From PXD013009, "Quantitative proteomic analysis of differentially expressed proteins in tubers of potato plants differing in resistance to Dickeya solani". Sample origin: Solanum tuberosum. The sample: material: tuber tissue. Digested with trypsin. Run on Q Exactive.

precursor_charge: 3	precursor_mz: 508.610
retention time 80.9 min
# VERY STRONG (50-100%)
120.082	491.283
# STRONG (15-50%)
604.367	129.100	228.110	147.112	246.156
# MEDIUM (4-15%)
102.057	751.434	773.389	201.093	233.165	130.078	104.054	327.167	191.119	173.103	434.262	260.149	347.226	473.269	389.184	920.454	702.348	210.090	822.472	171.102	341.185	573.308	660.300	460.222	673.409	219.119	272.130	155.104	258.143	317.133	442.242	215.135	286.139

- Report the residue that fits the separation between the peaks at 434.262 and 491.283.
  Peak-to-peak difference 57.021; matches glycine (G), residue mass 57.021.

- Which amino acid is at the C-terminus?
  That is lysine (K).

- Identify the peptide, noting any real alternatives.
  MKEIAEAFLGSTVK, 99%

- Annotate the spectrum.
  {"imm(E)": 102.057, "imm(M)": 104.054, "imm(F)": 120.082, "y_1": 147.112, "int(KE)": 258.143, "y_3": 347.226, "b_3": 389.184, "y_4": 434.262, "y_5-H2O": 473.269, "y_5": 491.283, "b_5": 573.308, "y_6": 604.367, "b_6": 702.348, "y_7": 751.434, "b_7": 773.389, "y_8": 822.472, "b_8": 920.454}